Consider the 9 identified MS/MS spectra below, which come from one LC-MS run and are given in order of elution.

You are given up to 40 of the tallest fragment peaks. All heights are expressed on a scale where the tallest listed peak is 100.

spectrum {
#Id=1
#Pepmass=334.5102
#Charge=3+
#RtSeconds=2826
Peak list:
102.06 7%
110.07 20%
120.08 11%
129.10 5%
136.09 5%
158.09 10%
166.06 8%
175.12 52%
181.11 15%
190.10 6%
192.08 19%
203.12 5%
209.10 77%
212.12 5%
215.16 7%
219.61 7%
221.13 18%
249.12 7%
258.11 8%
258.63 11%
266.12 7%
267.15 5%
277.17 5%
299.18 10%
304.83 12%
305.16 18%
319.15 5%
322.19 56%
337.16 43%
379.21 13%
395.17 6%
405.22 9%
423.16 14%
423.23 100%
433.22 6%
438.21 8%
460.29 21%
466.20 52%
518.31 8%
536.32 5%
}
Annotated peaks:
y1+ +R: 175.12
y2+ +F: 322.19
y3+ +T: 423.23
y3++: 212.12
y4+ +L: 536.32
b2+ +AH: 209.10
b3+ +Q: 337.16
b4+ +E: 466.20
y1-NH3+: 158.09
y2-NH3+: 305.16
y3-H2O+: 405.22
y3-H2O++: 203.12
y4-H2O+: 518.31
b3-H2O+: 319.15
a2+: 181.11
a4+: 438.21
internal TF-CO: 221.13
internal TF: 249.12
internal QE: 258.11
internal HQ: 266.12
internal HQE: 395.17
immonium E: 102.06
immonium H: 110.07
immonium F: 120.08
Sequence: AHQELTFR
Estimated confidence: 0.99
Also possible: n/a
Modifications: none; Intensity explained: 78%; Observed mass: 1000.509 Da

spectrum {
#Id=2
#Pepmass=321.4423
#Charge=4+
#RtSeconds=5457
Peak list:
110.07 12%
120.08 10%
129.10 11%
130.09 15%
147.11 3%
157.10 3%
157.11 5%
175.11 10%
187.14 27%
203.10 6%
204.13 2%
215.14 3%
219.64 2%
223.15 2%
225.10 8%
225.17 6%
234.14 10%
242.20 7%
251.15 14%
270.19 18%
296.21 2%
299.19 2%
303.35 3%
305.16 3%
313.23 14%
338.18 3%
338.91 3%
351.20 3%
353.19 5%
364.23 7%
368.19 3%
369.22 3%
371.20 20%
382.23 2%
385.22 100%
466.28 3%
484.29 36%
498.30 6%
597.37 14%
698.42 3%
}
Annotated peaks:
y1+ +K: 147.11
y2+ +S: 234.14
y3+ +H: 371.20
y5+ +LL: 597.37
y5++: 299.19
y6+ +T: 698.42
b2+ +RL: 270.19
b3+ +D: 385.22
b4+ +V: 484.29
y1-H2O+: 129.10
y1-NH3+: 130.09
y3-H2O+: 353.19
b3-NH3+: 368.19
b4-H2O+: 466.28
a2+: 242.20
internal TT-CO: 175.11
internal TL-CO: 187.14
internal TT: 203.10
internal TL: 215.14
internal LH-CO: 223.15
internal HS: 225.10
internal LH: 251.15
internal LHS: 338.18
internal LLH: 364.23
immonium H: 110.07
Sequence: RLDVTTLLHSK
Estimated confidence: 0.99
Also possible: n/a
Modifications: none; Intensity explained: 84%; Observed mass: 1281.740 Da

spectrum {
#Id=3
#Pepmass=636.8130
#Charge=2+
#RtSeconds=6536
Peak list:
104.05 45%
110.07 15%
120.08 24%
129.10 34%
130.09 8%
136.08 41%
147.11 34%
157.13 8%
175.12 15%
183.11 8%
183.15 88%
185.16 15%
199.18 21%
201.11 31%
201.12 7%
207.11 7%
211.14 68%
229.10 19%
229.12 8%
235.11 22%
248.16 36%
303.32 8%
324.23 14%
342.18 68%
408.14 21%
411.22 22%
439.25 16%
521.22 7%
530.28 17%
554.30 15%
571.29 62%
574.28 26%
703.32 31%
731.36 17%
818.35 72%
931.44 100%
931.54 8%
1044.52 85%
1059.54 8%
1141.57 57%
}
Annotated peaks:
y1+ +K: 147.11
y2+ +T: 248.16
y3+ +Y: 411.22
y4+ +Y: 574.28
y5+ +E: 703.32
y6+ +D: 818.35
y7+ +I: 931.44
y8+ +L: 1044.52
y9+ +P: 1141.57
y9++: 571.29
b2+ +MP: 229.10
b3+ +L: 342.18
y1-H2O+: 129.10
y1-NH3+: 130.09
a2+: 201.11
internal PL-CO: 183.15
internal ID-CO: 201.12
internal PL: 211.14
internal ID: 229.12
internal PLI: 324.23
internal DEY: 408.14
internal PLID: 439.25
internal IDEY: 521.22
internal PLIDEY: 731.36
immonium M: 104.05
immonium Y: 136.08
Sequence: MPLIDEYYTK
Estimated confidence: 0.99
Also possible: n/a
Modifications: none; Intensity explained: 84%; Observed mass: 1271.611 Da

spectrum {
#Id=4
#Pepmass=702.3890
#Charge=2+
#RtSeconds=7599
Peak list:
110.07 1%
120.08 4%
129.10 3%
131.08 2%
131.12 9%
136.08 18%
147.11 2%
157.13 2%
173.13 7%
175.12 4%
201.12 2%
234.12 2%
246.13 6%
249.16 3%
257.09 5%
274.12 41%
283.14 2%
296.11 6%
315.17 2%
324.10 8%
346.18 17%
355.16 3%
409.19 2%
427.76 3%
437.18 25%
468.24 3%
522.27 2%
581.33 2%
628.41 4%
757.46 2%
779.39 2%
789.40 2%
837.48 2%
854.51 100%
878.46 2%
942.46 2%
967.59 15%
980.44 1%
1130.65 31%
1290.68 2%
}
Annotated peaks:
y1+ +R: 175.12
y5+: 628.41
y6+ +E: 757.46
y7+ +P: 854.51
y7++: 427.76
y8+ +I: 967.59
y9+ +Y: 1130.65
y10+ +C(cam): 1290.68
b2+ +IC(cam): 274.12
b3+ +Y: 437.18
y7-NH3+: 837.48
a2+: 246.13
a3+: 409.19
internal C(cam)Y-CO: 296.11
internal C(cam)Y: 324.10
internal PEQ: 355.16
internal IPEQ: 468.24
internal PEQII: 581.33
immonium Y: 136.08
Sequence: IC(cam)YIPEQIIVR
Estimated confidence: 0.99
Also possible: n/a
Modifications: carbamidomethylation on C2; Intensity explained: 79%; Observed mass: 1402.763 Da

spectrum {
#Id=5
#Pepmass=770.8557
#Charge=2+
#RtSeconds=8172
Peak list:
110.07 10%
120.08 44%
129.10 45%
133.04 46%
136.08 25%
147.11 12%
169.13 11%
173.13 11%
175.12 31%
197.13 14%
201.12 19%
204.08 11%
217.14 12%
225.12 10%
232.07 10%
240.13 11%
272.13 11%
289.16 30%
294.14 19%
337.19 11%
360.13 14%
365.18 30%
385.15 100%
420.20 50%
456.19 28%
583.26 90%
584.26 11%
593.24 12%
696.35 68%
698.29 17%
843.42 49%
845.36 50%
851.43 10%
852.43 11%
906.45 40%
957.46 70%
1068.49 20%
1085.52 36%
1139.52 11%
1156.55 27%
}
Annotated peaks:
y1+ +R: 175.12
y2+ +N: 289.16
y3+ +M: 420.20
y4+ +Y: 583.26
y5+ +L: 696.35
y6+ +F: 843.42
y7+ +N: 957.46
y8+ +Q: 1085.52
y9+ +A: 1156.55
b2+ +(pyro)-QI: 225.12
b3+ +C(cam): 385.15
b4+ +A: 456.19
b6+ +QN: 698.29
b7+ +F: 845.36
y2-NH3+: 272.13
y8-NH3+: 1068.49
y9-NH3+: 1139.52
a2+: 197.13
internal C(cam)A-CO: 204.08
internal C(cam)A: 232.07
internal C(cam)AQ: 360.13
immonium F: 120.08
immonium C(cam): 133.04
immonium Y: 136.08
Sequence: (pyro)-QIC(cam)AQNFLYMNR
Estimated confidence: 0.99
Also possible: n/a
Modifications: cyclisation to pyroglutamate on the N-terminus and carbamidomethylation on C3; Intensity explained: 76%; Observed mass: 1539.697 Da

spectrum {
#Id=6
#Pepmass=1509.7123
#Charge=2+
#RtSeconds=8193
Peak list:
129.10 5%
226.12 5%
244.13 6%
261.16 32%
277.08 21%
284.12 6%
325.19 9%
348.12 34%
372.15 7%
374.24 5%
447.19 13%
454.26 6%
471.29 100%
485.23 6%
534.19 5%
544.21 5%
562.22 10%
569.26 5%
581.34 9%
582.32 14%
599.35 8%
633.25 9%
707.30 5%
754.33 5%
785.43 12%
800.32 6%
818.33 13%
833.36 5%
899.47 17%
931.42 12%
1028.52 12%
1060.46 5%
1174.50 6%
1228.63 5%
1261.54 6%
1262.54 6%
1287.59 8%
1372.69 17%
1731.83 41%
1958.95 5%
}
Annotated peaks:
y2+ +NK: 261.16
y3+ +I: 374.24
y4+ +P: 471.29
y5+ +Q: 599.35
y6+ +W: 785.43
y7+ +N: 899.47
y8+ +E: 1028.52
y10+ +SI: 1228.63
y12+ +GS: 1372.69
y15+ +PFD: 1731.83
y18+ +GGL: 1958.95
b2+ +M(ox)E: 277.08
b3+ +A: 348.12
b4+ +V: 447.19
b5+ +D: 562.22
b6+ +A: 633.25
b8+ +GQ: 818.33
b9+ +I: 931.42
b10+ +E: 1060.46
b12+ +GG: 1174.50
b13+ +L: 1287.59
y1-H2O+: 129.10
y2-NH3+: 244.13
y4-NH3+: 454.26
y5-NH3+: 582.32
b3-CH4SO+: 284.12
b5-H2O+: 544.21
b6-CH4SO+: 569.26
b8-CH4SO+: 754.33
b8-H2O+: 800.32
internal QP: 226.12
internal PIN: 325.19
internal DAGQ: 372.15
Sequence: M(ox)EAVDAGQIEGGLPFDGSSIENWQPINK
Estimated confidence: 0.99
Also possible: n/a
Modifications: oxidation on M1; Intensity explained: 91%; Observed mass: 3017.410 Da

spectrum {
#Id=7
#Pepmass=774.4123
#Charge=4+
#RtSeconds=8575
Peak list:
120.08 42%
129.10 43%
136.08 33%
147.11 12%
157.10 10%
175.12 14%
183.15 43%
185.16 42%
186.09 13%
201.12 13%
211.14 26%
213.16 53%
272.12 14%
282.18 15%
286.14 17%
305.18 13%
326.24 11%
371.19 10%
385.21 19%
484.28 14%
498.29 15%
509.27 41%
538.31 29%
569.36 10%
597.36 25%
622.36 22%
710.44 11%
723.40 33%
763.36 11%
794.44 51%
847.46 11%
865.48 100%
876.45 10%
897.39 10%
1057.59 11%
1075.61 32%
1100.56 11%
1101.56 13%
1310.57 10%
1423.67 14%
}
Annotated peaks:
y1+ +K: 147.11
y3+ +GT: 305.18
y5+ +GF: 509.27
y6+ +I: 622.36
y7+ +T: 723.40
y8+ +A: 794.44
y9+ +A: 865.48
y11+ +PL: 1075.61
y11++: 538.31
b2+ +VL: 213.16
b3+ +L: 326.24
b5+ +DG: 498.29
b6+ +V: 597.36
b7+ +I: 710.44
y1-H2O+: 129.10
y9-H2O+: 847.46
a2+: 185.16
a6+: 569.36
internal GV: 157.10
internal PL-CO: 183.15
internal GQ: 186.09
internal PL: 211.14
internal DGV: 272.12
internal PLA: 282.18
internal LDG: 286.14
internal LDGV: 385.21
immonium F: 120.08
Sequence: VLLDGVIDGQLDGAHM(ox)LAGQPLAATIGFGTK
Estimated confidence: 0.90
Also possible: n/a
Modifications: oxidation on M16; Intensity explained: 81%; Observed mass: 3093.620 Da

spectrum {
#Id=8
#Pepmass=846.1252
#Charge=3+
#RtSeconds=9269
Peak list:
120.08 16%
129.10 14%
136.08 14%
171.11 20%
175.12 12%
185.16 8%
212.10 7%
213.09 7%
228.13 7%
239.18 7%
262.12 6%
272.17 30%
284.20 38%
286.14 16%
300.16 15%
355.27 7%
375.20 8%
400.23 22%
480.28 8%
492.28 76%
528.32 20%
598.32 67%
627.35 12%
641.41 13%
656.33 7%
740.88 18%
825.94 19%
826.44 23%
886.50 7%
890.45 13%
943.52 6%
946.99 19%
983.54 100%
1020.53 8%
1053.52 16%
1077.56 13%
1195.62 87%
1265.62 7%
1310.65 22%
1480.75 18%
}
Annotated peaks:
y1+ +R: 175.12
y2+ +P: 272.17
y3+ +Q: 400.23
y4+ +K: 528.32
y5+ +I: 641.41
y8+ +PNM: 983.54
y8++: 492.28
y10+ +PD: 1195.62
y10++: 598.32
y11+ +D: 1310.65
y13+ +GI: 1480.75
y13++: 740.88
y15++ +GI: 825.94
y16++ +E: 890.45
y17++ +L: 946.99
y18++ +F: 1020.53
y19++ +N: 1077.56
b2+ +IG: 171.11
b3+ +L: 284.20
b8+: 886.50
b9+ +G: 943.52
b5-NH3+: 480.28
b6-NH3+: 627.35
internal PN: 212.10
internal DP: 213.09
internal GIG: 228.13
internal NF: 262.12
internal GID: 286.14
internal LEG: 300.16
internal NFL: 375.20
immonium F: 120.08
y15++ isotope: 826.44
Sequence: IGLVNFLEGIGIDPDPNMIKQPR
Estimated confidence: 0.99
Also possible: n/a
Modifications: none; Intensity explained: 91%; Observed mass: 2535.354 Da

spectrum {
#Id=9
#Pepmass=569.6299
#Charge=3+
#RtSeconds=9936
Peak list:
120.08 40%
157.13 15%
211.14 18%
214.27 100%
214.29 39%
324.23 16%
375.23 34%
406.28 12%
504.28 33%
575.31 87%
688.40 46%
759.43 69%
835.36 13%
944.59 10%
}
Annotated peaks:
y3+ +SLR: 375.23
y4+ +E: 504.28
y5+ +A: 575.31
y6+ +L: 688.40
y7+ +A: 759.43
b7+: 835.36
immonium F: 120.08
Sequence: WDSLGEFLALAESLR
Estimated confidence: 0.90
Also possible: n/a
Modifications: none; Intensity explained: 61%; Observed mass: 1705.868 Da

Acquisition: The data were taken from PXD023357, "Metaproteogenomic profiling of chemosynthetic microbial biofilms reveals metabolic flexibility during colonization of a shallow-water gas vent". Sample details: organism: microbial mat metagenome (Epsilon- and Gammaproteobacteria); material: filamentous microbial biofilm; setting: shallow-water marine gas vent, about 3 m depth; extract: total protein, Laemmli buffer and urea, in-gel trypsin digest; method: label-free nanoLC-MS/MS, C18, Q Exactive HF, data-dependent acquisition. The digest was prepared with trypsin.